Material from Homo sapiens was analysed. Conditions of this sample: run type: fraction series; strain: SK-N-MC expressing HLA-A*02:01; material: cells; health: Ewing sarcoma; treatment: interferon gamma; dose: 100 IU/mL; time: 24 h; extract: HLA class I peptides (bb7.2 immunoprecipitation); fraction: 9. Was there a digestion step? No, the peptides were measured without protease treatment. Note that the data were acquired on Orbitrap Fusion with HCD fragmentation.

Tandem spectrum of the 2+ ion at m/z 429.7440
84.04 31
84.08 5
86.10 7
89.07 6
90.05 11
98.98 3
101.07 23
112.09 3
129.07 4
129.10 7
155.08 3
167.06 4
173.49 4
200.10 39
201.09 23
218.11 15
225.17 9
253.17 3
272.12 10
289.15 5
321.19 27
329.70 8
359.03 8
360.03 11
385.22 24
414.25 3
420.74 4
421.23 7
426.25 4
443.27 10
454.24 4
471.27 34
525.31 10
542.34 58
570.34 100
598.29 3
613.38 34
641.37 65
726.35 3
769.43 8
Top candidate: RLSGGVAQA
Assignment confidence: confident, 99%
Mods: none
Calculated mass: 857.4719 Da
Precursor mass error: +1.8 ppm
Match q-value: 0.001
Taxon: Homo sapiens
Measured neutral mass: 857.473 Da
Order taken from the database: R1-G4
Peak identities: {"84.04": "imm(Q-NH3)", "86.10": "imm(L/I)", "90.05": "y(1)+", "101.07": "imm(Q)", "112.09": "imm(R-NH3)", "200.10": "y(2)-H2O+", "201.09": "y(2)-NH3+", "218.11": "y(2)+", "253.17": "b(2)-NH3+", "272.12": "y(3)-NH3+", "289.15": "y(3)+", "321.19": "b(7)++", "385.22": "b(8)++", "414.25": "b(4)+", "420.74": "p-H2O++", "421.23": "p-NH3++", "443.27": "a(5)+", "454.24": "b(5)-NH3+", "471.27": "b(5)+", "542.34": "a(6)+", "570.34": "b(6)+", "613.38": "a(7)+", "641.37": "b(7)+", "769.43": "b(8)+"}